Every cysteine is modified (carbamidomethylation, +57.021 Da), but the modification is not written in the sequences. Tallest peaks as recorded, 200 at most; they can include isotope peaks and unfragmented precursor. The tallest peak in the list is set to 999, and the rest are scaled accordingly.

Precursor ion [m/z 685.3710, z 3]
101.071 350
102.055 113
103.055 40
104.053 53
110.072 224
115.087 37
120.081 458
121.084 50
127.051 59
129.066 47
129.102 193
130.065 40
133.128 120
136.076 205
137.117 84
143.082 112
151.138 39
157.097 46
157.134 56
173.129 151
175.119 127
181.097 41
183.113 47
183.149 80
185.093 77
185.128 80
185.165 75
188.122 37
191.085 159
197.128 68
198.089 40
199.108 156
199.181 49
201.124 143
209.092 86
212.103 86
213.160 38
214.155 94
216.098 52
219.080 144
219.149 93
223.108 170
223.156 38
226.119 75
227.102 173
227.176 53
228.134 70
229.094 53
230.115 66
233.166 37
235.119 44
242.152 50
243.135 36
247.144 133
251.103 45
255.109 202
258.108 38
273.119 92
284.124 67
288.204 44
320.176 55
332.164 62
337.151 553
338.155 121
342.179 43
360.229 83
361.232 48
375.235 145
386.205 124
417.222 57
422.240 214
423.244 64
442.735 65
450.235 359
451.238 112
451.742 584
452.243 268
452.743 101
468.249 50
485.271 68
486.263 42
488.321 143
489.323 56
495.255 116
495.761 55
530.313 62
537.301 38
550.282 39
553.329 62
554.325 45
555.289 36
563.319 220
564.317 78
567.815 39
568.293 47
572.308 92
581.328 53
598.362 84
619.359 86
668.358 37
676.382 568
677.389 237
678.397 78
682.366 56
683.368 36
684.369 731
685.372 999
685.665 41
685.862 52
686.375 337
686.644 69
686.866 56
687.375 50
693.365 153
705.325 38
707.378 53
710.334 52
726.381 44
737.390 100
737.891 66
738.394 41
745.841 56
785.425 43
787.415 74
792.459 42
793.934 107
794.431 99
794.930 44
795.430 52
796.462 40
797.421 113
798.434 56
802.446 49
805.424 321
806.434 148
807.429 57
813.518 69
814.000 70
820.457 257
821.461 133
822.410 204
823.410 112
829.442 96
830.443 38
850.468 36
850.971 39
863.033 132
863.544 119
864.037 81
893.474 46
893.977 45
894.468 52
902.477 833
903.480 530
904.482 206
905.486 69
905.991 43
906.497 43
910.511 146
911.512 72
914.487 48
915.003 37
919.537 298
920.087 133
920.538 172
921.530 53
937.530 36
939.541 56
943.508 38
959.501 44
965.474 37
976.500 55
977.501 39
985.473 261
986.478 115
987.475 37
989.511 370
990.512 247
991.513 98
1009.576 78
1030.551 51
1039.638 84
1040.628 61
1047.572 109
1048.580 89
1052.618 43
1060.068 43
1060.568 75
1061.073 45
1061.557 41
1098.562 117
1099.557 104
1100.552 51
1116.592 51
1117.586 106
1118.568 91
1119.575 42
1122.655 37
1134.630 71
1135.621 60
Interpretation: EPQILKEVQSPEGMISLR (near certain, 99%)
Modifications: none
Calculated monoisotopic mass: 2053.0878 Da
Error: +1.7 ppm
Share of listed intensity explained: 50%
Residues whose order the peaks leave open: E1-P2, K6-V8
Ions assigned: {"101.071": "immonium Q", "102.055": "a1", "104.053": "immonium M", "157.097": "internal-SP-CO", "173.129": "internal-IS-CO", "175.119": "y1", "183.113": "internal-IS-H2O", "185.093": "internal-SP", "188.122": "y3++", "198.089": "internal-QS-H2O", "199.108": "a2", "199.181": "internal-IL-CO", "201.124": "internal-IS", "209.092": "b2-H2O", "214.155": "internal-QI-CO", "216.098": "internal-QS", "226.119": "internal-PQ", "227.102": "b2", "227.176": "internal-IL", "228.134": "internal-VQ", "242.152": "internal-QI", "284.124": "internal-PEG", "288.204": "y2", "332.164": "internal-MIS", "337.151": "b3-H2O", "338.155": "b3-H2O isotope", "375.235": "y3", "442.735": "y8-H2O++", "450.235": "b4-H2O", "451.238": "b4-H2O isotope", "451.742": "y8++", "452.243": "y8++ isotope", "452.743": "y8++ 2nd isotope", "468.249": "b4", "485.271": "internal-KEVQ", "488.321": "y4", "489.323": "y4 isotope", "495.255": "y9++", "495.761": "y9++ isotope", "550.282": "y10-H2O++", "563.319": "b5-H2O", "567.815": "b10-H2O++", "581.328": "b5", "619.359": "y5", "676.382": "y6", "677.389": "y6 isotope", "678.397": "y6 2nd isotope", "685.372": "parent+++", "737.390": "y13++", "737.891": "y13++ isotope", "738.394": "y13++ 2nd isotope", "785.425": "y14-NH3++", "787.415": "y7-H2O", "793.934": "y14++", "794.431": "y14++ isotope", "794.930": "y14++ 2nd isotope", "795.430": "y14++ 3rd isotope", "805.424": "y7", "806.434": "y7 isotope", "820.457": "b7-H2O", "821.461": "b7-H2O isotope", "850.468": "y15++", "850.971": "y15++ isotope", "902.477": "y8", "903.480": "y8 isotope", "904.482": "y8 2nd isotope", "905.486": "y8 3rd isotope", "937.530": "b8", "989.511": "y9", "990.512": "y9 isotope", "991.513": "y9 2nd isotope"}

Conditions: Organism of origin: Homo sapiens. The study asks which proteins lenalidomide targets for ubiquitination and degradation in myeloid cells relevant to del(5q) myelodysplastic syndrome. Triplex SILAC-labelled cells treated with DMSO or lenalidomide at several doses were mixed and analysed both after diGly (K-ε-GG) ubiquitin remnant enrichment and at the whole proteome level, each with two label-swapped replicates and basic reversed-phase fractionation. Conditions of this sample: extract: whole proteome; method: triplex SILAC (light/medium/heavy), basic reversed-phase fractionation, Q Exactive; silac mix: light DMSO, medium lenalidomide 1 uM, heavy lenalidomide 10 uM; fraction: 09. Proteins were digested with trypsin. Fragmented using HCD.